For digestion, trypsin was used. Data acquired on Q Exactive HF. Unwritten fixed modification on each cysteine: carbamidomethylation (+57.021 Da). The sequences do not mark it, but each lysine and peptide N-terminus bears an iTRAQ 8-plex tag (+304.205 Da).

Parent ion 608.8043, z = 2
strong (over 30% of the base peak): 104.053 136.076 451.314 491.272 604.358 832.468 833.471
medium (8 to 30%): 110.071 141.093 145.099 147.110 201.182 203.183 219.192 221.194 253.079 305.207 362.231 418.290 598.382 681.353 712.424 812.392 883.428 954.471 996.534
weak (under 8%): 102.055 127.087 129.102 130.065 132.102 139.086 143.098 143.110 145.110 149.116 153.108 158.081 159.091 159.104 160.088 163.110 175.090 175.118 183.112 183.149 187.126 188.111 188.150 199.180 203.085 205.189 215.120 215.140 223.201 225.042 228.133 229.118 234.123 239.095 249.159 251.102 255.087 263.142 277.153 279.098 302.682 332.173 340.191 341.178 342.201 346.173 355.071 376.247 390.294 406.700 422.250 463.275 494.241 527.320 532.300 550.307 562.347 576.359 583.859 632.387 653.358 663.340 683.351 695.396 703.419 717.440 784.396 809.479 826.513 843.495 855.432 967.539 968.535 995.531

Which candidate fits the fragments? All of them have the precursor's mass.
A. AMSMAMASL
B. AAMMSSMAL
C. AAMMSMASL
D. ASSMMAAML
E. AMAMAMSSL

The peptide is ASSMMAAML (D). Ion types: b and y; matched: 2 for A, 3 for B, 2 for C, 9 for D and 2 for E.

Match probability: 99%
Annotation:
Imm-M: 104.053
y1: 132.102
y2: 263.142
b1: 376.247
b2: 463.275
b3-H2O: 532.300
b3: 550.307
a4: 653.358
b4-H2O: 663.340
b4: 681.353
a5: 784.396
b5: 812.392
a6: 855.432
b6: 883.428
b7: 954.471